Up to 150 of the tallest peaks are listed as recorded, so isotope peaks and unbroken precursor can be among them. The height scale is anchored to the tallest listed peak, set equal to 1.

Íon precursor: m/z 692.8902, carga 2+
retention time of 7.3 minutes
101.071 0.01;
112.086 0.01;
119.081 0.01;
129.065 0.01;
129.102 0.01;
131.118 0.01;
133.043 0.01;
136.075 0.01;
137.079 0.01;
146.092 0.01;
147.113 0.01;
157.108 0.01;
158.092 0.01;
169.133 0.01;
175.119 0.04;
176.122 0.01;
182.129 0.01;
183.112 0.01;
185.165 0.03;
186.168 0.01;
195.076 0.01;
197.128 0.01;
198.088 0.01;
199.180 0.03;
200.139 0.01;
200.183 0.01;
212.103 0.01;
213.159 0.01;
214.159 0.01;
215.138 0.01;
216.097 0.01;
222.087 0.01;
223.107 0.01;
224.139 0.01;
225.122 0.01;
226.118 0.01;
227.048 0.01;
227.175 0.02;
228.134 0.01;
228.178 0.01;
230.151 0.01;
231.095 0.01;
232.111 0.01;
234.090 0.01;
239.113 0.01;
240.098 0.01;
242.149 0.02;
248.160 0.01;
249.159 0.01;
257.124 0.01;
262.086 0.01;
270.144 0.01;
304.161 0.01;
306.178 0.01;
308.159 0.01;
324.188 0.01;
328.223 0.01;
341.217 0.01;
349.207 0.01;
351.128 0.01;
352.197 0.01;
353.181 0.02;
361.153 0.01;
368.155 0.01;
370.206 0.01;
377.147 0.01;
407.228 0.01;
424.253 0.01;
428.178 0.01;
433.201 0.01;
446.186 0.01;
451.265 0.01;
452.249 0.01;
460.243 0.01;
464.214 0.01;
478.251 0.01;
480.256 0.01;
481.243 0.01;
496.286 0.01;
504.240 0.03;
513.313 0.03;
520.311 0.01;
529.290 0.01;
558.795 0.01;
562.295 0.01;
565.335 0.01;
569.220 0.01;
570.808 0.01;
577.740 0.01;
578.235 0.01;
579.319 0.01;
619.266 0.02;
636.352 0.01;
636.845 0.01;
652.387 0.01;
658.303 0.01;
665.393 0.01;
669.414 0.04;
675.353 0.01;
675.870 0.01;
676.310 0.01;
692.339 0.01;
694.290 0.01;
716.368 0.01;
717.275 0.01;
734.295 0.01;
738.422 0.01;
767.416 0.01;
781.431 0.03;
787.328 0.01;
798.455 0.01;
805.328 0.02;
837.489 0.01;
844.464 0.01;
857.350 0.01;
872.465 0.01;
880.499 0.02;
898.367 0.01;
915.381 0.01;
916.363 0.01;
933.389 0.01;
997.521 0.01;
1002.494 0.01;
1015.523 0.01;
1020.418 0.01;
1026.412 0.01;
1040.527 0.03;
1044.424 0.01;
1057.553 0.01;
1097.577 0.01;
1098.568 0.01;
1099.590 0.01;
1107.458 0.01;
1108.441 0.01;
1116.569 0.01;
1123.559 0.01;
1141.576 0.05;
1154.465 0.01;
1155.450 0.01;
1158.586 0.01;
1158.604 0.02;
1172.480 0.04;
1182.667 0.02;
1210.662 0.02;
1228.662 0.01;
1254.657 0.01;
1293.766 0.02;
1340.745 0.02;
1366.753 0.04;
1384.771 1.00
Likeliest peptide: LLTC(+57.02)VERPQLR (prob. 0.90)
Theoretical neutral mass: 1383.7657 Da
Share of listed intensity explained: 68%
Precursor neutral mass: 1383.766 Da
Peak annotations: 101.071 (imm(Q)), 112.086 (imm(R-NH3)), 133.043 (imm(C(cam))), 157.108 (y_1-H2O), 158.092 (y_1-NH3), 175.119 (y_1), 176.122 (y_1 13C), 199.180 (a_2), 200.183 (a_2 13C), 227.175 (b_2), 228.178 (b_2 13C), 328.223 (b_3), 361.153 (int. TC(+57.02)V), 496.286 (y_4-NH3), 513.313 (y_4), 636.352 (y_10 2+), 652.387 (y_5-NH3), 669.414 (y_5), 716.368 (b_6), 781.431 (y_6-NH3), 798.455 (y_6), 844.464 (a_7), 872.465 (b_7), 880.499 (y_7-NH3), 1040.527 (y_8-NH3), 1057.553 (y_8), 1097.577 (b_9), 1141.576 (y_9-NH3), 1158.604 (y_9), 1182.667 (a_10), 1210.662 (b_10), 1254.657 (y_10-NH3), 1384.771 (p)

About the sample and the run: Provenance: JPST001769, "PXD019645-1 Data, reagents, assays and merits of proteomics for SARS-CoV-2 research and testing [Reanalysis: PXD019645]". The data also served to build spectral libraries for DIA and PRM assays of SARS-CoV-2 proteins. Enzyme used for proteolysis: trypsin. MS instrument: Orbitrap Fusion Lumos.